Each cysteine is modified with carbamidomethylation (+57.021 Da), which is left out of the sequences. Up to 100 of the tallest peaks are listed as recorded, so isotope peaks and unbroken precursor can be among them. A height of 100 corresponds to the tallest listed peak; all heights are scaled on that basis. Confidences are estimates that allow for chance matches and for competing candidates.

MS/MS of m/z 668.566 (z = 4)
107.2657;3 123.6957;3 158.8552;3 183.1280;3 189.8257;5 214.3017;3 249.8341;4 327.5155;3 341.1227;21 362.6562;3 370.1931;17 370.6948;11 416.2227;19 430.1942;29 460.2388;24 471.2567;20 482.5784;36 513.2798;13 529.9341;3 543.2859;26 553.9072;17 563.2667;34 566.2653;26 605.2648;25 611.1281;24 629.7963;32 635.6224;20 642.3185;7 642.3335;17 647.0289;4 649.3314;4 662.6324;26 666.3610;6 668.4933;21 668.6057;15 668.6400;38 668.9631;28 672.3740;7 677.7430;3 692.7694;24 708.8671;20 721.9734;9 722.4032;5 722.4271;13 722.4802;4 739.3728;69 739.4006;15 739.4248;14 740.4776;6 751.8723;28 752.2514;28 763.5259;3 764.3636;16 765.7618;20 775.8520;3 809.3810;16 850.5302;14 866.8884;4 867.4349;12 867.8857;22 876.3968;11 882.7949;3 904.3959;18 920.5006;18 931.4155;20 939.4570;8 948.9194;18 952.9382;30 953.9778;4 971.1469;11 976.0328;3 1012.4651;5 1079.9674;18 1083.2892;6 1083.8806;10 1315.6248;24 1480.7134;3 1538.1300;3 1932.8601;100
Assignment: RREEGPPPPSPDGASSDAEPEPPSGR
P(correct): 90%
Explained intensity: 30%
Bond coverage: 8 of 25
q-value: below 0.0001
Neutral mass: 2670.235 Da
Annotation: 370.1931 y7(2+) | 370.6948 y7(2+) 13C | 416.2227 y4 | 460.2388 b8(2+) | 513.2798 y5 | 543.2859 b10-H2O(2+) | 642.3185 y6 | 739.3728 y7 | 775.8520 y16-H2O(2+) | 809.3810 b16(2+) | 866.8884 b17(2+) | 867.8857 y18-H2O(2+) | 939.4570 y9 | 1079.9674 b21(2+) | 1315.6248 b12 | 1932.8601 b19

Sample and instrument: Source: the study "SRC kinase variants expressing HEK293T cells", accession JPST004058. The sample was sourced from Homo sapiens. Sample conditions: strain: HEK293T; material: cell lysate; extract: TiO2 phosphopeptide enrichment; genotype: GFP only (control). The protein sample was treated with trypsin for digestion.